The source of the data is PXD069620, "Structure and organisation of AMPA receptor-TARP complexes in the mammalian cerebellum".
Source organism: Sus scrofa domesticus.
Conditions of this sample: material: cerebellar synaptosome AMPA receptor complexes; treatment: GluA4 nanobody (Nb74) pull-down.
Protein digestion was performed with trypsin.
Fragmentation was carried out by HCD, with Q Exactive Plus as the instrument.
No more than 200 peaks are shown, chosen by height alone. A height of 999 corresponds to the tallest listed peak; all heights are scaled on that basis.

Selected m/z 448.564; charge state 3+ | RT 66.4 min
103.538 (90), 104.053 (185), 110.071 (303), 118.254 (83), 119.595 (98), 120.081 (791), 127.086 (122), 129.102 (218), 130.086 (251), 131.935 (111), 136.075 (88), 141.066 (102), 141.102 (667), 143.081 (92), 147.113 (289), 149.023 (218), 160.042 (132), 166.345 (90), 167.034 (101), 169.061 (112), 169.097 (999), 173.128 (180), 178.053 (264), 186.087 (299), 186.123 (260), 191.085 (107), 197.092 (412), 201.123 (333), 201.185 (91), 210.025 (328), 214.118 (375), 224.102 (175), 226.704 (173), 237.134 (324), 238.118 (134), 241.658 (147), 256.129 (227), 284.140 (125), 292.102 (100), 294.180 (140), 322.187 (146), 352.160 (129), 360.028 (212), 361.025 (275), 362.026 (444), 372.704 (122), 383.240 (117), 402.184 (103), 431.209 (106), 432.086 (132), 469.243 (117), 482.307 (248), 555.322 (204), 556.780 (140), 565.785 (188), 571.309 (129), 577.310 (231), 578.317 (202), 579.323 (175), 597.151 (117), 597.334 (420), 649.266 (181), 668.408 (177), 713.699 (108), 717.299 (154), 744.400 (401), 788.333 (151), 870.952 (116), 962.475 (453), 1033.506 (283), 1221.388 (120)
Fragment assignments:
m/z 147.11: y1
m/z 383.24: y3
m/z 482.31: y4
m/z 241.66: y4(2+)
m/z 597.33: y5
m/z 744.40: y6
m/z 372.70: y6(2+)
m/z 962.48: y8
m/z 1033.51: y9
m/z 565.79: y10(2+)
m/z 214.12: b2
m/z 469.24: b5
m/z 129.10: y1-H2O
m/z 130.09: y1-NH3
m/z 556.78: y10-H2O(2+)
m/z 197.09: b2-NH3
m/z 186.12: a2
m/z 238.12: internal-PAS-H2O
m/z 256.13: internal-PAS
m/z 352.16: internal-DVH
m/z 649.27: internal-PASMFD
m/z 104.05: immonium M
m/z 110.07: immonium H
m/z 120.08: immonium F
Match: VNPASMFDVHVK (99%)
Modified residues: none
Calculated monoisotopic mass: 1342.6704 Da
Share of listed intensity explained: 41%
Backbone bonds with an ion: 9 of 11
Observed mass: 1342.670 Da